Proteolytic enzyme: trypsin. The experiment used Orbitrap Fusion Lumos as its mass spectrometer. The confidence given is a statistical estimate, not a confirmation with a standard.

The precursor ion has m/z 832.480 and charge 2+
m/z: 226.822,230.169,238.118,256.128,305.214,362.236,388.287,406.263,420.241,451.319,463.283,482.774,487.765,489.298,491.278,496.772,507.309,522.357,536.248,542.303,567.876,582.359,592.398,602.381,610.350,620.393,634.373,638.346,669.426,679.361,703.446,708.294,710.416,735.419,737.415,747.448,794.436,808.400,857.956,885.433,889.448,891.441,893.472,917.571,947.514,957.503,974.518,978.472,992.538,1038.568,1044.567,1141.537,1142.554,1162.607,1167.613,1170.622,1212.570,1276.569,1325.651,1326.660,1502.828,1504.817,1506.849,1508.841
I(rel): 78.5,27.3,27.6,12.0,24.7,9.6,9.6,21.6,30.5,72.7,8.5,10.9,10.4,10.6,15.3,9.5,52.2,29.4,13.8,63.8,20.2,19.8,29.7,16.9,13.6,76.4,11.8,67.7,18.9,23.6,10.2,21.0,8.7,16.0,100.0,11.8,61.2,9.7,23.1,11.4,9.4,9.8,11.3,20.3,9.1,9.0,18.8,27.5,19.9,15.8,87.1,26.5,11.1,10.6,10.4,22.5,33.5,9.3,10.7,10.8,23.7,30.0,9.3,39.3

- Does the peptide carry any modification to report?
  Yes. The peptide carries the following: a TMTpro tag on the N-terminus and a TMTpro tag on K9.

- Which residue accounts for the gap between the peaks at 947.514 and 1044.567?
  The residue matching the gap of 97.053 is proline (P), residue mass 97.053.

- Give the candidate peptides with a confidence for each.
  (+304.21)-TTIPDYFAK(+304.21)
Confidence in the match: 99%
Could also be: none

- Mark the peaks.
  1044.567	y6+
620.393	b3+
451.319	y1+
507.309	b2+
592.398	a3+
522.357	y2+
305.214	tag ion
406.263	b1+
669.426	y3+
602.381	b3-H2O+
489.298	b2-H2O+
947.514	y5+
Apparently also in the isolation window: (+304.21)-DAFVGPTLIAYSM(+15.99)EHPGAAAR, 3+, precursor 832.09. Ions: b2+ 491.278, y6+ 542.303, b3+ 638.346, y7+ 679.361, b4+ 737.415, b5+ 794.436, y8+ 808.400, b7+ 992.538, y12+ 1276.569